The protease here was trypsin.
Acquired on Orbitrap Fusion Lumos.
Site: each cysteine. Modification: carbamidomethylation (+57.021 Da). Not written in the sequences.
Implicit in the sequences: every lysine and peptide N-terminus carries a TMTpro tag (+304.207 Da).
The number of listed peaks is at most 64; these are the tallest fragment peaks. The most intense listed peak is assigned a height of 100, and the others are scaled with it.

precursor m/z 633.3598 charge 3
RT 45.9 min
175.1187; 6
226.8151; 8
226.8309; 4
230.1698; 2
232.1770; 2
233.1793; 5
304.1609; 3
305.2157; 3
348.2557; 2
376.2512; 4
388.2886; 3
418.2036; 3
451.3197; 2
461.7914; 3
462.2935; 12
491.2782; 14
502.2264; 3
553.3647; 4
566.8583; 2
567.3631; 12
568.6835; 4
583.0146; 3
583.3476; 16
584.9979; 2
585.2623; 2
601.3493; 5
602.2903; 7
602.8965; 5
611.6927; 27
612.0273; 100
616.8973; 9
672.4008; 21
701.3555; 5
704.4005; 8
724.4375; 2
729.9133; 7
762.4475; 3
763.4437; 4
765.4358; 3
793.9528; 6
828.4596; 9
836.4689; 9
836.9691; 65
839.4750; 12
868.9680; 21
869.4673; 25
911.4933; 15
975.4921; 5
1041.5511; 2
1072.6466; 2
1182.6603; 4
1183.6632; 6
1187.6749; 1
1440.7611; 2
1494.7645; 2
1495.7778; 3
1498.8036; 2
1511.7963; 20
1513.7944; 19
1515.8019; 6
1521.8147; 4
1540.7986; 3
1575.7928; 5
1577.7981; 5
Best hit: ADKPLVGTGM[Oxidation]ER
Confidence: fairly confident
Other candidates: none close
Modified residues: oxidation on M10; Formula: C69[13C]14H142N18[15N]4O25S; Calculated monoisotopic mass: 1897.0588 Da; Error: -0.7 ppm; Intensity explained: 40%; Bonds covered: 8 of 11; Order not shown by the fragments: P4-L5, G7-G9
Fragment ions: 175.1187: y1, 304.1609: y2, 305.2157: whole tag, 348.2557: a1, 376.2512: b1, 462.2935: b3(2+), 491.2782: b2, 567.3631: b5(2+), 602.2903: y6-CH4SO, 612.0273: precursor-CH4SO(3+), 616.8973: b6(2+), 672.4008: y10-CH4SO(2+), 701.3555: y7-CH4SO, 704.4005: y10(2+), 724.4375: b9(2+), 911.4933: y9-CH4SO, 975.4921: y9